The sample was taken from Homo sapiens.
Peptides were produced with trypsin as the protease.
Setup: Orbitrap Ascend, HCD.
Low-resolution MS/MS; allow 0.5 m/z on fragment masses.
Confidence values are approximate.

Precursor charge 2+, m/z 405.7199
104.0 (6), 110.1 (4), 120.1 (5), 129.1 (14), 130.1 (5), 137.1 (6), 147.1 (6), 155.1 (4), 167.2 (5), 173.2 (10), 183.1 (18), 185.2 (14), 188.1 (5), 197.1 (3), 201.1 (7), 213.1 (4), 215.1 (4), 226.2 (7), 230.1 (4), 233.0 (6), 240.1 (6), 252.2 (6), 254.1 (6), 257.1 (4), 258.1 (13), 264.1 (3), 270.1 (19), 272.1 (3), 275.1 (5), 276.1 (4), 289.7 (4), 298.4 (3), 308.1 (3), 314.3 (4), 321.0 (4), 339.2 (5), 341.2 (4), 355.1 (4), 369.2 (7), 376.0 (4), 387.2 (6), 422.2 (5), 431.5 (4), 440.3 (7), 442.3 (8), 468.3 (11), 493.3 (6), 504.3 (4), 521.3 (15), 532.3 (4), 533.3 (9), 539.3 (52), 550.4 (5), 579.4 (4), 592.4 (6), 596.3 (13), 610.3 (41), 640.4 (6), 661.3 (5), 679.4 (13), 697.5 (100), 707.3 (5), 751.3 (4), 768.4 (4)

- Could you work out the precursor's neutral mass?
  809.425 Da. Working: subtract the proton mass 1.00728 from the m/z, then multiply by 2.

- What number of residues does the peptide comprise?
  It contains 7 residues.

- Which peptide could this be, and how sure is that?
  ISAPQER(+10)
Probability: 99%

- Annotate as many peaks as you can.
  m/z 167.2: y1-H2O
m/z 173.2: a2
m/z 183.1: b2-H2O
m/z 185.2: y1
m/z 201.1: b2
m/z 254.1: b3-H2O
m/z 270.1: y4++
m/z 272.1: b3
m/z 314.3: y2
m/z 369.2: b4
m/z 442.3: y3
m/z 521.3: y4-H2O
m/z 539.3: y4
m/z 592.4: y5-H2O
m/z 610.3: y5
m/z 679.4: y6-H2O
m/z 697.5: y6

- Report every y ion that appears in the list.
  y1, y2, y3, y4, y5 and y6.

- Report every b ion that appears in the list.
  b2, b3 and b4.

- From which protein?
  Beta-centractin (ACTR1B, P42025), residues 330 to 336; the same sequence is also encoded elsewhere (other genes: 1).